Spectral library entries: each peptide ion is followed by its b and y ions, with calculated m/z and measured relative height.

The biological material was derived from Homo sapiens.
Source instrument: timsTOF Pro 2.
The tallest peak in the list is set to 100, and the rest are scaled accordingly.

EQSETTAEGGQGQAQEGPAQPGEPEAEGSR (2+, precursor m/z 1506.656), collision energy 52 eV
448.215 57 y(4)
745.348 65 y(7)
747.316 77 b(7)
874.390 39 y(8)
876.358 100 b(8)
933.380 56 b(9)
990.401 54 b(10)
1028.464 55 y(10)
1118.460 56 b(11)
1175.481 54 b(12)
1324.613 33 y(13)
1374.577 48 b(14)
1381.634 27 y(14)
1631.678 18 b(16)

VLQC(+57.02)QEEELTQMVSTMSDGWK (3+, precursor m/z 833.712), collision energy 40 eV
341.218 38 b(3)
390.214 19 y(3)
505.241 36 y(4)
592.273 32 y(5)
629.308 33 b(5)
723.313 32 y(6)
758.350 44 b(6)
824.361 69 y(7)
887.393 24 b(7)
911.393 100 y(8)
1010.461 21 y(9)
1016.435 37 b(8)
1129.519 16 b(9)
1141.502 29 y(10)
1358.626 34 b(11)
1370.608 12 y(12)

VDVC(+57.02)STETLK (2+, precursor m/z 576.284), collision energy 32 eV
314.171 61 b(3)
561.234 30 b(5)
591.335 66 y(5)
678.367 63 y(6)
838.398 100 y(7)
937.466 80 y(8)
1052.493 52 y(9)

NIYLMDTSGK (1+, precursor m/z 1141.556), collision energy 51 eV
504.282 65 b(4)
507.241 81 y(5)
638.281 65 y(6)
750.349 19 b(6)
751.365 100 y(7)
851.397 32 b(7)
914.429 35 y(8)
938.429 57 b(8)

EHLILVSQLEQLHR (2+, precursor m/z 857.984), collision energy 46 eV
267.109 48 b(2)
312.178 83 y(2)
380.193 100 b(3)
425.262 44 y(3)
493.277 87 b(4)
553.320 56 y(4)
606.361 62 b(5)
682.363 64 y(5)
705.429 45 b(6)
792.461 26 b(7)
795.447 22 y(6)
923.506 29 y(7)
1010.538 42 y(8)
1033.604 23 b(9)
1109.606 27 y(9)
1162.647 28 b(10)
1222.690 23 y(10)
1290.705 29 b(11)
1335.774 28 y(11)
1448.858 31 y(12)

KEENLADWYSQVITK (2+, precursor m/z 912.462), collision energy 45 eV
248.160 22 y(2)
258.145 20 b(2)
361.245 47 y(3)
387.187 31 b(3)
460.313 34 y(4)
501.230 16 b(4)
588.372 35 y(5)
614.314 70 b(5)
675.404 67 y(6)
685.352 66 b(6)
800.378 100 b(7)
838.467 57 y(7)
986.458 30 b(8)
1024.546 23 y(8)
1139.573 38 y(9)
1149.521 37 b(9)
1210.610 48 y(10)
1236.553 5 b(10)
1323.694 3 y(11)
1364.612 6 b(11)
1437.737 12 y(12)
1463.680 6 b(12)
1566.780 17 y(13)
1576.764 9 b(13)
1677.812 3 b(14)
1695.822 10 y(14)

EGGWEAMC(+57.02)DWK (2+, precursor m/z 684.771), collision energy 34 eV
608.250 79 y(4)
630.252 10 b(6)
739.290 100 y(5)
810.327 28 y(6)
921.323 21 b(8)
939.370 89 y(7)

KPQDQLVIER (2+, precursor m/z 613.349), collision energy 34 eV
226.155 16 b(2)
304.162 20 y(2)
354.214 24 b(3)
417.246 23 y(3)
469.241 23 b(4)
516.314 35 y(4)
597.299 30 b(5)
629.398 65 y(5)
710.383 7 b(6)
757.457 100 y(6)
809.452 30 b(7)
872.484 94 y(7)
922.536 8 b(8)
1000.542 82 y(8)
1051.578 23 b(9)
1097.595 84 y(9)